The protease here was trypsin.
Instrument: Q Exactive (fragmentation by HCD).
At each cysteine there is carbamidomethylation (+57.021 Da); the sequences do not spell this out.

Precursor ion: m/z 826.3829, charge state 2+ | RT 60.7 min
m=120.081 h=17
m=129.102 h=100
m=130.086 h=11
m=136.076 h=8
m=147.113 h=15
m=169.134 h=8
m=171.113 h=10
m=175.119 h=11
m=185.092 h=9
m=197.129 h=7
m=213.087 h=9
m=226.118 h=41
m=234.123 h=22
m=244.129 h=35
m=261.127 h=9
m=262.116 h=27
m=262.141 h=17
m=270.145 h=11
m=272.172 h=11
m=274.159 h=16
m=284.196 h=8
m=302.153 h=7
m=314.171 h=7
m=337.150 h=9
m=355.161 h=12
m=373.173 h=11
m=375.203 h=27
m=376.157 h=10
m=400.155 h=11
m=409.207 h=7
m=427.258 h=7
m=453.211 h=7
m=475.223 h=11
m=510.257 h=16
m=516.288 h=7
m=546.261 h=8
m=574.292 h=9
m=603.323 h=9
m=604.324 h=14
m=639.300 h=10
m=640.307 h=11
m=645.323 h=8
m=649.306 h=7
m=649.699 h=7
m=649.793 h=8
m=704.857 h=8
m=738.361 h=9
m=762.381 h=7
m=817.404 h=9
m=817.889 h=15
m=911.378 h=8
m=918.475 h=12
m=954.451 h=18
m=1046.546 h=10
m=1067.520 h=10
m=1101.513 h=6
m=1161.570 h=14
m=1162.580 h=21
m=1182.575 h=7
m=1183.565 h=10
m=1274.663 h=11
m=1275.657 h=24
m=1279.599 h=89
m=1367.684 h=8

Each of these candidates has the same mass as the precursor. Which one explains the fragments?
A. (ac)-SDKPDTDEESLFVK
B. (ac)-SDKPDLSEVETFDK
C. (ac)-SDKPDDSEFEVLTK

B = (ac)-SDKPDLSEVETFDK. Matched b and y ions per candidate: 6 for A, 12 for B and 6 for C.

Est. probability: 0.90
Fragment assignments: y1-H2O at 129.102, y11 at 1279.599, y2-H2O at 244.129, y8 at 954.451, y2 at 262.141, imm. F at 120.081, y4 at 510.257, prec-NH3 2+ at 817.889, y1 at 147.113, b3-H2O at 355.161, y1-NH3 at 130.086, b3 at 373.173, y11 2+ at 640.307, y5 at 639.300, y9 at 1067.520, y6 at 738.361, y3 at 409.207, y10 at 1182.575